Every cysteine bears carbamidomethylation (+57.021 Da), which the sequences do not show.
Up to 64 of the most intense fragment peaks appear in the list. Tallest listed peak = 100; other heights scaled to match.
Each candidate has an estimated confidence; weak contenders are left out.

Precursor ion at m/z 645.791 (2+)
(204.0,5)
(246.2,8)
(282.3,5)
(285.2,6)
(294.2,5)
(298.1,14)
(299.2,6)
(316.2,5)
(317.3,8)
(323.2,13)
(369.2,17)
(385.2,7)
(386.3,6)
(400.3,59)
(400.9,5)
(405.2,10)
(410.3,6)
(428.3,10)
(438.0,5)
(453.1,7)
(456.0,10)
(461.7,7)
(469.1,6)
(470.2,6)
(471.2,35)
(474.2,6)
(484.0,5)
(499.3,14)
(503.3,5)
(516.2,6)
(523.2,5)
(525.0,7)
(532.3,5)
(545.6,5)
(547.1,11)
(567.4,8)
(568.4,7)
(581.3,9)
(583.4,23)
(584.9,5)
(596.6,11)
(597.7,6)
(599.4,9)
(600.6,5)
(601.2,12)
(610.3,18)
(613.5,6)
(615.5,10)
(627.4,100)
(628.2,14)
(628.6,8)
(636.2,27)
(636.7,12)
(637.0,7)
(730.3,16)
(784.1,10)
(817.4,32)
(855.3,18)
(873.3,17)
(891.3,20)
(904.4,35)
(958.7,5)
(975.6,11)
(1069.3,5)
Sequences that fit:
1. EGEASSDGSAPVGK (0.99)
Calculated mass: 1289.5735 Da | Explained intensity: 40% | Backbone bonds with an ion: 9 of 13 | From protein: FAS1 domain-containing protein (AB1Y20_006727, A0AB34J174) | Residues: 288-301 | Measured neutral mass: 1289.567 Da
Peak identities: 204.0 is y2 | 285.2 is y3-H2O | 298.1 is b3-H2O | 316.2 is b3 | 369.2 is b4-H2O | 400.3 is y4 | 456.0 is b5-H2O | 471.2 is y5 | 474.2 is b5 | 581.3 is y13++ | 615.5 is y7 | 636.7 is p-H2O++ | 730.3 is y8 | 817.4 is y9 | 873.3 is b10-H2O | 891.3 is b10 | 904.4 is y10 | 975.6 is y11 | 1069.3 is b12-H2O

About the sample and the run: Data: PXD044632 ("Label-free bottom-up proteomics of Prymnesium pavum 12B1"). The sample was sourced from Prymnesium parvum. Sample conditions: strain: 12B1; material: lyophilized cell pellet; extract: tryptic peptides (urea/SDS lysate). The digestion used trypsin. Fragmentation: CID; instrument: Orbitrap Fusion. Fragment masses are of low resolution, good to about 0.5 m/z.